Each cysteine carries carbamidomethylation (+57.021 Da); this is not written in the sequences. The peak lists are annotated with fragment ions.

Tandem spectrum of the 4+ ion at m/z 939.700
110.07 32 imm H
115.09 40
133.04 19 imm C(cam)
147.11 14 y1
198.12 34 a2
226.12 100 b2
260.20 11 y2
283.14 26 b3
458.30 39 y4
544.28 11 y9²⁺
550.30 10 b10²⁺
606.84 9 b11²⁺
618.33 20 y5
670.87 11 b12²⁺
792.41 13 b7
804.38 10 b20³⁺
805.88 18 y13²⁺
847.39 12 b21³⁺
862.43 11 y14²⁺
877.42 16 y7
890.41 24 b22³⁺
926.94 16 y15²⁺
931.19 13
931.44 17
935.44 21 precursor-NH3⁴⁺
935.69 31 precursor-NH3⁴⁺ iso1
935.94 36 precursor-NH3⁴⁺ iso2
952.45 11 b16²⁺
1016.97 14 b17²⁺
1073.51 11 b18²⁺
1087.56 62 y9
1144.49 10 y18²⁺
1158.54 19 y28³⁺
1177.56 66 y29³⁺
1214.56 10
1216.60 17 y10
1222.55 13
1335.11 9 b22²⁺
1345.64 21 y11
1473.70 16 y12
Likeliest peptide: PQGPQQRPPLLQQCCN(deam)ELHQEEPLCVCPTLK
Posterior probability: 0.95
Share of listed intensity explained: 90%
Cleavages seen: 19 of 30
Order not shown by the fragments: P1-Q2, P4-R7, P8-L10, C14-N16, P23-L24, C25-V26, P28-T29

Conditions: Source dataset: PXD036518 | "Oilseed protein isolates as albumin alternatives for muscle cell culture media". Sample conditions: organism: Brassica napus; material: rapeseed protein isolate; extract: alkaline extraction, acid precipitation, soluble at pH 7.2, ultrafiltration 3 kDa. The proteins were cleaved with trypsin. Instrument used: Orbitrap Exploris 480. Fragmentation used: HCD.